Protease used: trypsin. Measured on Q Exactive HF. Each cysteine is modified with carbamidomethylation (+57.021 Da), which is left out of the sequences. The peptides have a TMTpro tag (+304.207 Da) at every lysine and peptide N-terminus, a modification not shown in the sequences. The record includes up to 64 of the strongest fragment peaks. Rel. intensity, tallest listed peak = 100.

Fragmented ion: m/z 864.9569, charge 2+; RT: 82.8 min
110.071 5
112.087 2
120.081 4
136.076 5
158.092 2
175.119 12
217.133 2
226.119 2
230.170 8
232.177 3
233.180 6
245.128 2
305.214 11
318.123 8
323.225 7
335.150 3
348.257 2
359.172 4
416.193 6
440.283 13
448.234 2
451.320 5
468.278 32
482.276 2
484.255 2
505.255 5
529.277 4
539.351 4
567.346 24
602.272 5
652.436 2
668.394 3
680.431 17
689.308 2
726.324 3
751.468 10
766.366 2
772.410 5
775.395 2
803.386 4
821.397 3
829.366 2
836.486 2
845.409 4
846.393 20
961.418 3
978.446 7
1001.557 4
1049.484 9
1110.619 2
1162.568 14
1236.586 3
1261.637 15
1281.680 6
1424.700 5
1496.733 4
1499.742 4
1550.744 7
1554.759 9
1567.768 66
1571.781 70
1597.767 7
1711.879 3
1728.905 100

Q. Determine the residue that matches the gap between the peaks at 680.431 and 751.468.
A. It works out to 71.037, which fits alanine (A) (residue mass 71.037).

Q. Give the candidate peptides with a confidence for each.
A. YVLADPFNGICR
Match confidence: secure
Lower-ranked matches: none found

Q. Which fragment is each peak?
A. 112.087 (imm. R-17), 120.081 (imm. F), 136.076 (imm. Y), 158.092 (y1-17), 175.119 (y1), 305.214 (intact tag), 318.123 (y2-17), 335.150 (y2), 359.172 (int(PFN)), 416.193 (int(PFNG)), 440.283 (a1), 448.234 (y3), 468.278 (b1), 505.255 (y4), 529.277 (int(PFNGI)), 539.351 (a2), 567.346 (b2), 602.272 (y5-17), 652.436 (a3), 680.431 (b3), 689.308 (int(PFNGIC)), 751.468 (b4), 766.366 (y6), 846.393 (y7-17), 961.418 (y8-17), 978.446 (y8), 1049.484 (y9), 1110.619 (b7), 1162.568 (y10), 1261.637 (y11), 1281.680 (b9), 1728.905 (precursor)

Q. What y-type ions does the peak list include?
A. y1, y2, y3, y4, y6, y8, y9, y10 and y11.

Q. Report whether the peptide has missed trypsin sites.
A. Zero.

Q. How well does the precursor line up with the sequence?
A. We calculate m/z 864.9568, so the error is +0.2 ppm.

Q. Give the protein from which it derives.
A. Major facilitator superfamily domain-containing protein 6 (Mfsd6, A6INV8), residues 21 to 32.